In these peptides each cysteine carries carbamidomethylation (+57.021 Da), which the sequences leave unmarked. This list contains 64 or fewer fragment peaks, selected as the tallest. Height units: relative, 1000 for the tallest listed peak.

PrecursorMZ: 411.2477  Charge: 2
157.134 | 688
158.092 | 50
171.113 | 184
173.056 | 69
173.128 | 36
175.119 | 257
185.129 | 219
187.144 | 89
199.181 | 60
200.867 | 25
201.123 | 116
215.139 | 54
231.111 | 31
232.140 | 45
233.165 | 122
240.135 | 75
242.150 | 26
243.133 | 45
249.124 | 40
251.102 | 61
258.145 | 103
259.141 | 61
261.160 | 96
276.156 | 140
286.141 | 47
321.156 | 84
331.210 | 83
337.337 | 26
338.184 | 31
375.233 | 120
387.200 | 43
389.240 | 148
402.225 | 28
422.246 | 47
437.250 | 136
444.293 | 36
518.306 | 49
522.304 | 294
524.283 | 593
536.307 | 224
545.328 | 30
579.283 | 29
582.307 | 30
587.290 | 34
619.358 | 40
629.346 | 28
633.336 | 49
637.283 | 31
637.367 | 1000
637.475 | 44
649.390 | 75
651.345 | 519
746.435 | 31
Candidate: AIISVYR
Estimated confidence: high
Other candidates: none
PTMs: none | Precursor error: +0.2 ppm | Explained intensity: 49% | Residues the ladder does not order: A1-I2
Assigned peaks: 157.134 is a2, 158.092 is y1-NH3, 173.128 is internal IS-CO, 175.119 is y1, 185.129 is b2, 201.123 is internal IS, 321.156 is y2-NH3, 338.184 is y2, 437.250 is y3, 524.283 is y4, 619.358 is y5-H2O, 637.367 is y5

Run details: organism=Aquifex aeolicus. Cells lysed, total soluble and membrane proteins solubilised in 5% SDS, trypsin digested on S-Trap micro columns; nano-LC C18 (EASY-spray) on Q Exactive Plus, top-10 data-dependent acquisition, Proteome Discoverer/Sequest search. The sample: strain: VF5; material: cells; medium: SME mineral medium with H2/CO2 and thiosulfate; time: late exponential phase; extract: soluble fraction. The protease used was trypsin. Fragmentation method: HCD.